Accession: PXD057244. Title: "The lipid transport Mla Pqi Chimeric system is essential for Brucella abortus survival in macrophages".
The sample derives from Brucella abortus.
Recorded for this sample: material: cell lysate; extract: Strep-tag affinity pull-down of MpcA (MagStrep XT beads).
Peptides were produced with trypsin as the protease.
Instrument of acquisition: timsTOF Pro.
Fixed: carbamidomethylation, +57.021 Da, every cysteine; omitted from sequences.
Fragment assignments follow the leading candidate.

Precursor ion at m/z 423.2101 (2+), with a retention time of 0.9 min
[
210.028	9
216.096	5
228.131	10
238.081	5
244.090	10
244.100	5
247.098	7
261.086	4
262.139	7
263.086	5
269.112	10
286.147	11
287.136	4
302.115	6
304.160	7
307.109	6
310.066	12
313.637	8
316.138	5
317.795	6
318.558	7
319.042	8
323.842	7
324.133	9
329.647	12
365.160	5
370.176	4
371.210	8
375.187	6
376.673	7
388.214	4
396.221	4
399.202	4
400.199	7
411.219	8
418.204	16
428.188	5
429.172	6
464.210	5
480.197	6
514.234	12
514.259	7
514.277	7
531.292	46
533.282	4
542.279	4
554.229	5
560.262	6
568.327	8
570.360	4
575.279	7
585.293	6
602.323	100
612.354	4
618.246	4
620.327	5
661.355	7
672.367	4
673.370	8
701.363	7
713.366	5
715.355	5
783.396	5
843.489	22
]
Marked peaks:
y2+	304.160
y3+	418.204
y4+	531.292
y5+	602.323
b2+	244.090
y2-H2O+	286.147
y3-H2O+	400.199
y4-NH3+	514.259
y5-NH3+	585.293
y6-NH3+	713.366
a2+	216.096
a3+	287.136
Assignment: DQALNER (prob. 0.95)
Elemental formula: C33H56N12O14 | Calculated monoisotopic mass: 844.4039 Da | Cleavages seen: 4 of 6 | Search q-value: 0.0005 | Protein: 2,3-bisphosphoglycerate-dependent phosphoglycerate mutase (gpmA, Q576R3) | Residues: 83-89 | Protein's organism: Brucella abortus | Measured neutral mass: 844.406 Da | Stretches of unproven order: D1-Q2, E6-R7